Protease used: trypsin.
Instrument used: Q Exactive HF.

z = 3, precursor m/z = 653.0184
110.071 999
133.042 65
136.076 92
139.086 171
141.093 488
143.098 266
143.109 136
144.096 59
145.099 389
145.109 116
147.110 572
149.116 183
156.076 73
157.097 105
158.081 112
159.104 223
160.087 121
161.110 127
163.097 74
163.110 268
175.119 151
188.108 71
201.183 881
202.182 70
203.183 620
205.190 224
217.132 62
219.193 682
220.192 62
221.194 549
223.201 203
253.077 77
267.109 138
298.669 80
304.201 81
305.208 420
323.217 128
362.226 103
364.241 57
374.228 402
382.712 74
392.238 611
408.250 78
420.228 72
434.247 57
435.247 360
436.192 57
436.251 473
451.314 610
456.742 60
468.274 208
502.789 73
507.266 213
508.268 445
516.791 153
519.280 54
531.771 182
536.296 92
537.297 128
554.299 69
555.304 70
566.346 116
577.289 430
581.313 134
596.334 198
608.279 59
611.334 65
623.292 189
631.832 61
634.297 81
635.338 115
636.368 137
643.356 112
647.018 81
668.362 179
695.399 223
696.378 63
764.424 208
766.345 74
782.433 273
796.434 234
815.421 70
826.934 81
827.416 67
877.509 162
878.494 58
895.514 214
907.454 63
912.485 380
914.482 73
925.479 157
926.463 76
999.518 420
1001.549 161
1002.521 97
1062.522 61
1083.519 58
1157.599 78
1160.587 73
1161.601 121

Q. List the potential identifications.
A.
* [iTRAQ8plex]-YQVSIHETEDK[iTRAQ8plex] (prob. 0.99)

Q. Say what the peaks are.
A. 110.07 [immonium H], 136.08 [immonium Y], 451.31 [y1+], 468.27 [b1+], 516.79 [b6++], 531.77 [y6++], 566.35 [y2+], 581.31 [b7++], 596.33 [b2+], 631.83 [b8++], 647.02 [parent-H2O+++], 695.40 [b3+], 764.42 [b4-H2O+], 782.43 [b4+], 796.43 [y4+], 877.51 [b5-H2O+], 878.49 [b5-NH3+], 895.51 [b5+], 907.45 [y5-H2O+], 925.48 [y5+], 1062.52 [y6+], 1157.60 [y7-H2O+], 1161.60 [b7+]

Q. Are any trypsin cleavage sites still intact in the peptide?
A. Zero.

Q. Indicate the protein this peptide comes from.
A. Na(+)/K(+)-exchanging ATPase (C7M84_013239, A0A423SWH3), residues 678 to 688 (not unique: other genes encoding it, 8).

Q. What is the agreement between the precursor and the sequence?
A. The deviation from the calculated m/z of 653.0211 is -4.1 ppm.

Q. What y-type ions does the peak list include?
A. y1, y2, y4, y5 and y6.